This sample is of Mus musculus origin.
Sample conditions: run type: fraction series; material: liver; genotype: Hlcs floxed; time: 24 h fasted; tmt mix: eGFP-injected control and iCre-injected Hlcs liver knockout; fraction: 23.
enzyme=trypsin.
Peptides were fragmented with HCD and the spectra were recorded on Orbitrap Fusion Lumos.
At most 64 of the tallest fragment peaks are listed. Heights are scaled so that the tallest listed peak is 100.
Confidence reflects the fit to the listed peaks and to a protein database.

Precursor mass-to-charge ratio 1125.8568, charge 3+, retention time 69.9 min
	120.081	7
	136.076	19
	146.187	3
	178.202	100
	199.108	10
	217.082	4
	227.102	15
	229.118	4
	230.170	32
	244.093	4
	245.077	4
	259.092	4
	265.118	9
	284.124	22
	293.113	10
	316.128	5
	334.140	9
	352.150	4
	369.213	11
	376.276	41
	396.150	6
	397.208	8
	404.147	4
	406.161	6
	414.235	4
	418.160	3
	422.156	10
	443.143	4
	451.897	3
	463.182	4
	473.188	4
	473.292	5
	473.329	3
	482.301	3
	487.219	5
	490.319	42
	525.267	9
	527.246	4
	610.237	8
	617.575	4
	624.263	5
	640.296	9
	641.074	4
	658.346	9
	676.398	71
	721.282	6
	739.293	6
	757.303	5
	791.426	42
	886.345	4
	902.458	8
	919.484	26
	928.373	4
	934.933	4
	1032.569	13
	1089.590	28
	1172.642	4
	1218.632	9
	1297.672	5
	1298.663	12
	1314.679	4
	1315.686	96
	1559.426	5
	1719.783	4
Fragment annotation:
376.28 y1 +K[+229.1629]
490.32 y2 +N
676.40 y3 +W
791.43 y4 +D
919.48 y5 +Q
1032.57 y6 +L
1089.59 y7 +G
1218.63 y8 +E
1315.69 y9 +P
658.35 y9^2+
352.15 b3 +STY
610.24 b5 +EE
757.30 b6 +F
473.29 y2-NH3
902.46 y5-NH3
1297.67 y9-H2O
1298.66 y9-NH3
334.14 b3-H2O
463.18 b4-H2O
739.29 b6-H2O
199.11 PE-CO internal
217.08 DT internal
227.10 PE internal
229.12 VE internal
244.09 QD internal
245.08 DE internal
259.09 EE internal
265.12 TY internal
284.12 PEG internal
293.11 YE internal
397.21 LPEG internal
404.15 YEE-H2O internal
406.16 EEF internal
422.16 YEE internal
473.19 LDED internal
525.27 PEGLQ internal
640.30 PEGLQD internal
120.08 imm. F
136.08 imm. Y
230.17 whole tag
Match: STYEEFVEGTGSLDEDTSLPEGLQDWNK[+229.1629]
Confidence: 90%
Matched intensity: 76% | Backbone bonds with an ion: 12 of 27 | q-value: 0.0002 | Protein match: Mitochondrial inner membrane m-AAA protease component AFG3L2 (Afg3l2, Q8JZQ2) | Location: 753-780 | Organism: Mus musculus | Precursor neutral mass: 3374.549 Da | Order taken from the database: S1-Y3, V7-L19